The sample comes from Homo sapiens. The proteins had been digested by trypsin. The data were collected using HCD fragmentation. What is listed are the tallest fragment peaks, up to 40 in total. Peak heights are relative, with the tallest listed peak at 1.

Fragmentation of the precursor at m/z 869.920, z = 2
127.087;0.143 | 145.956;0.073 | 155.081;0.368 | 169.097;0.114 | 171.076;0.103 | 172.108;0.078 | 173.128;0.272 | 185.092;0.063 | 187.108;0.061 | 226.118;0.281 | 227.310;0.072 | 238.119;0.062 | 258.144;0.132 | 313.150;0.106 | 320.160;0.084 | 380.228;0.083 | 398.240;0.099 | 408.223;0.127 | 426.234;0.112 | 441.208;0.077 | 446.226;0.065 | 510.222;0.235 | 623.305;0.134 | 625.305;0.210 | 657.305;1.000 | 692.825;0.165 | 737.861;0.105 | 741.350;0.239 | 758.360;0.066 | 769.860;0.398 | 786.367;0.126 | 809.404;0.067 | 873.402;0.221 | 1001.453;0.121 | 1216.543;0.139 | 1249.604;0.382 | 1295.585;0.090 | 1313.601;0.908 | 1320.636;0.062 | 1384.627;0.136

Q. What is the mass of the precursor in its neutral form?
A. Neutral mass: 1737.825 Da; formula: (m/z − 1.00728) × 2.

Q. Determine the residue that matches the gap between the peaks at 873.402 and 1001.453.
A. The residue mass of glutamine (Q) is 128.059, which matches the gap of 128.051.

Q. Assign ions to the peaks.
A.
- y4, 510.222
- y5 +L, 623.305
- y6 +Y, 786.367
- y7 +S, 873.402
- y8 +Q, 1001.453
- y10 +SQ, 1216.543
- y11 +P, 1313.601
- y11^2, 657.305
- y12 +A, 1384.627
- y12^2, 692.825
- y13^2 +P, 741.350
- y14^2 +G, 769.860
- b3 +SIG, 258.144
- b5 +PA, 426.234
- y4-CH4SO, 446.226
- y7-CH4SO, 809.404
- y11-CH4SO, 1249.604
- y11-H2O, 1295.585
- y11-CH4SO^2, 625.305
- y12-CH4SO, 1320.636
- y14-CH4SO^2, 737.861
- b5-H2O, 408.223
- a2, 173.128
- a5, 398.240
- int(GP-CO), 127.087
- int(GP), 155.081
- int(PA), 169.097
- int(PS), 185.092
- int(GPA), 226.118
- int(PSQ), 313.150
- int(PSQQ), 441.208

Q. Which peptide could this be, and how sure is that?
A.
1. SIGPAPSQQSYLSM[+15.9949]EK [0.99]

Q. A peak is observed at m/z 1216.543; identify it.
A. At m/z 1216.543 the ion is y10, which denotes the last 10 residues (SQQSYLSMEK), charge 1+.